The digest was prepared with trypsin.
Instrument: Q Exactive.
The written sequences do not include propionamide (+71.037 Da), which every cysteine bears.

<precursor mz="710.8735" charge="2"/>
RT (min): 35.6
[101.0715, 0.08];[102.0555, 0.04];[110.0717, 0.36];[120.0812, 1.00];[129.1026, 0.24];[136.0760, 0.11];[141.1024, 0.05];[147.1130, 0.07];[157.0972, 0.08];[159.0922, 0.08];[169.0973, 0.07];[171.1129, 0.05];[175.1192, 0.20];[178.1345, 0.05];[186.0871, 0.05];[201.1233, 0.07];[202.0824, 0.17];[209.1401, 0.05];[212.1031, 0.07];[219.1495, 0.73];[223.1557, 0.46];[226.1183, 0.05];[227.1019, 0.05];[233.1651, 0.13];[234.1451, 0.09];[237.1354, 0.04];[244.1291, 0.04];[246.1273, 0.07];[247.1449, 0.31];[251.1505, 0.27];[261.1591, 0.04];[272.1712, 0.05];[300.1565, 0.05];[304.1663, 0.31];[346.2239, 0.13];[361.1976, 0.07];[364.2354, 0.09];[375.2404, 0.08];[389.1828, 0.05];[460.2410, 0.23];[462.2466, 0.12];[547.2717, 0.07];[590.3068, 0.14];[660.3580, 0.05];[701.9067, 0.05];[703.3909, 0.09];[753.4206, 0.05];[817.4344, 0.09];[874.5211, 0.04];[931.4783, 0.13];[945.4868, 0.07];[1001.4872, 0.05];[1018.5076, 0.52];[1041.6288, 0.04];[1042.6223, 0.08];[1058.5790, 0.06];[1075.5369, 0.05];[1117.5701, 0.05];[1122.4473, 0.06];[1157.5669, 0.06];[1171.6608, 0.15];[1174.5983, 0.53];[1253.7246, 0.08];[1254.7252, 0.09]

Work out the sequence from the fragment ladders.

Taking the precursor at m/z 710.8735 with its charge of 2+, we get a neutral mass of 1419.732 Da.

Series: y; read from: C-terminus; start: water plus a proton (19.018):
y1 175.1192: +156.1014 = R
y2 361.1976: +186.0784 = W
y3 462.2466: +101.0490 = T
y4 590.3068: +128.0602 = Q
y5 703.3909: +113.0841 = L/I
y6 817.4344: +114.0435 = N
y7 931.4783: +114.0439 = N
y8 1018.5076: +87.0293 = S
y9 1117.5701: +99.0625 = V
y10 1174.5983: +57.0282 = G
MH+ minus the last y ion: 246.14 = maybe F + V; order not shown

Reading the b ions from the N-terminus, with a proton (1.007) as the start:
b2 247.1449: +246.1376 = maybe F + V; order not shown
b3 304.1663: +57.0214 = G

Together the steps give [gap 246.1376]GVSNNLQTWR, with each open stretch written as its mass. Read L as L or I.

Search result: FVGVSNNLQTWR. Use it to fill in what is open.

The gap of 246.1376 is FV, calculated 246.137.
The whole peptide comes to 1419.726 Da, against 1419.732 measured.

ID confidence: confident
Peak identities: y1 = 175.1192, y2 = 361.1976, y3 = 462.2466, y4 = 590.3068, y5 = 703.3909, y6 = 817.4344, y7 = 931.4783, y8 = 1018.5076, y9 = 1117.5701, y10 = 1174.5983, b2 = 247.1449, b3 = 304.1663, y8-NH3 = 1001.4872, y10-NH3 = 1157.5669, a2 = 219.1495, int VG-CO = 129.1026, int VG = 157.0972, int SN = 202.0824, int GVS-H2O = 226.1183, int GVS = 244.1291, imm. Q = 101.0715, imm. F = 120.0812, imm. W = 159.0922
Likely interfering peptide: HILIAVDLSPESK, charge 2, m/z 711.41; its peaks: y1 = 147.1130, y2 = 234.1451, b2 = 251.1505, b3 = 364.2354, y4 = 460.2410, y5 = 547.2717, y6 = 660.3580, y9 = 945.4868, y10 = 1058.5790, y11 = 1171.6608